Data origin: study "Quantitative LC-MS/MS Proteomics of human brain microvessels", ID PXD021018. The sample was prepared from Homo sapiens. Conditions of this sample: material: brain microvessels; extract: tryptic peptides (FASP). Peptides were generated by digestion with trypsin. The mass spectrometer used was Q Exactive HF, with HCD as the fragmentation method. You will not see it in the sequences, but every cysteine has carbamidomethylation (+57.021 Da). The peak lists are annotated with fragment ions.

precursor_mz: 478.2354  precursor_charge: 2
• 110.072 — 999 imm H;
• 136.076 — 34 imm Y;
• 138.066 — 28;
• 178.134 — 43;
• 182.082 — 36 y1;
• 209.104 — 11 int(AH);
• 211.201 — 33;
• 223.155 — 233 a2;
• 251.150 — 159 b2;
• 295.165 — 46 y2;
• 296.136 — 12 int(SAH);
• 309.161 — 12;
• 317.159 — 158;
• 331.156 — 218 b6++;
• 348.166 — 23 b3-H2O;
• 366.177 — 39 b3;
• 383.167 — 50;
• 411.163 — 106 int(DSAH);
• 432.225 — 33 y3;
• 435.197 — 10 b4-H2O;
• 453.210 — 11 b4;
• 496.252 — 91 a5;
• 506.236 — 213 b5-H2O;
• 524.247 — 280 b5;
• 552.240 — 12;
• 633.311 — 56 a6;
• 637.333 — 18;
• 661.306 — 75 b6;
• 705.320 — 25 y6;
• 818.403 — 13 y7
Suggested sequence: HIDSAHLY, probability 99%
Modified residues: none
Elemental formula: C43H62N12O13
Calculated mass: 954.4559 Da
Error: +0.3 ppm
Explained intensity: 88%
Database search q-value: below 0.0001